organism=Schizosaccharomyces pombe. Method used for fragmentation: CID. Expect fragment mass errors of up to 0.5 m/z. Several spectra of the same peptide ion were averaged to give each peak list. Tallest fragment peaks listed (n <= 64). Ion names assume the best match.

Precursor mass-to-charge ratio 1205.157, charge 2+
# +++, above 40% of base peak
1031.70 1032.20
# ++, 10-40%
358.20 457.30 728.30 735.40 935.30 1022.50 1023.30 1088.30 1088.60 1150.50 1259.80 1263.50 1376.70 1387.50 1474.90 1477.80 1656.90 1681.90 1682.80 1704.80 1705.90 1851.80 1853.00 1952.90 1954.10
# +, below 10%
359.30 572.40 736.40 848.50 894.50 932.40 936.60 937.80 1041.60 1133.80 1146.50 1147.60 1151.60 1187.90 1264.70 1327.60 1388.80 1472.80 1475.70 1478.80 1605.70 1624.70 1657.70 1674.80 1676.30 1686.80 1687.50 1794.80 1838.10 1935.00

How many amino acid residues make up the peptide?
Peptide length = 23 residues.

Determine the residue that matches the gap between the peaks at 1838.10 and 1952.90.
Between the peaks lies a gap of 114.80, matching aspartate (D), for which the residue mass is 115.03.

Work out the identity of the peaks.
y4: 358.20
y5 +V: 457.30
y6 +D: 572.40
y7 +Y: 735.40
y8 +I: 848.50
y9 +S: 935.30
y10 +S: 1022.50
y11 +Q: 1150.50
y12 +L: 1263.50
y13 +L: 1376.70
y14 +T: 1477.80
y15 +F: 1624.70
y16 +G: 1681.90
y17 +I: 1794.80
y18 +G: 1851.80
y20++ +PI: 1031.70
y21++ +I: 1088.30
b7: 728.30
b9 +GF: 932.40
b11 +TL: 1146.50
b12 +L: 1259.80
b14 +QS: 1474.90
b16 +SI: 1674.80
b17 +Y: 1838.10
b18 +D: 1952.90
b16-H2O: 1656.90
b18-H2O: 1935.00
y4 13C: 359.30
y7 13C: 736.40
b11 13C: 1147.60
y11 13C: 1151.60
y12 13C: 1264.70
y14 13C: 1478.80
y16 13C: 1682.80
y18 13C: 1853.00
b18 13C: 1954.10

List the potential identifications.
YAIPIGIGFTLLQSSIYDVPGGK
Match confidence: 99%

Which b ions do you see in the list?
b7, b9, b11, b12, b14, b16, b17 and b18.

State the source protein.
Prohibitin-1 (phb1, Q9P7H3), residues 11 to 33.